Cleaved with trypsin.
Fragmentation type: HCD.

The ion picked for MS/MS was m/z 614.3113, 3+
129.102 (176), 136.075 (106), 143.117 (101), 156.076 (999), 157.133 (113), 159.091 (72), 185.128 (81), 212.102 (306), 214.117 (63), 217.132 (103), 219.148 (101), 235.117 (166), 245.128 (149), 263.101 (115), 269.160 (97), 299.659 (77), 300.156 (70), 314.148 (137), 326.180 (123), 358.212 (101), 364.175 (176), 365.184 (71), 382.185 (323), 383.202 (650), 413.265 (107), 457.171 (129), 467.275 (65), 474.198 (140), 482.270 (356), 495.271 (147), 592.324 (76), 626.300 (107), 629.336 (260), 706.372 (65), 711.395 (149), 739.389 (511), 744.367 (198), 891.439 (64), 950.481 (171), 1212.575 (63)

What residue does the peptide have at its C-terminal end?
Histidine (H).

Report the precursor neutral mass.
Multiplying (m/z − 1.00728) by 3 gives a neutral mass of 1839.912 Da.

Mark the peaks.
156.08 (y1 +H), 269.16 (y2 +L), 326.18 (y3 +G), 383.20 (y4 +G), 482.27 (y5 +V), 629.34 (y6 +F), 744.37 (y7 +D), 891.44 (y8 +F), 245.13 (b2 +FP), 382.19 (b3 +H), 626.30 (b5 +PF), 739.39 (b6 +L), 950.48 (b8 +PN), 1212.58 (b10 +FD), 364.18 (b3-18), 217.13 (a2), 711.40 (a6), 212.10 (int. PN), 214.12 (int. VGG), 235.12 (int. PH), 263.10 (int. FD), 358.21 (int. PFL), 474.20 (int. PNFD), 495.27 (int. HPFL), 592.32 (int. PHPFL)

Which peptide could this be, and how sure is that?
#1 FPHPFLPNFDFVGGLH | near certain, 99%

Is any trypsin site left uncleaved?
No missed cleavages.

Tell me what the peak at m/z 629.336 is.
The annotation at m/z 629.336 is y6, which stands for the last 6 residues (FVGGLH), charge 1+.

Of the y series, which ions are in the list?
y1, y2, y3, y4, y5, y6, y7 and y8.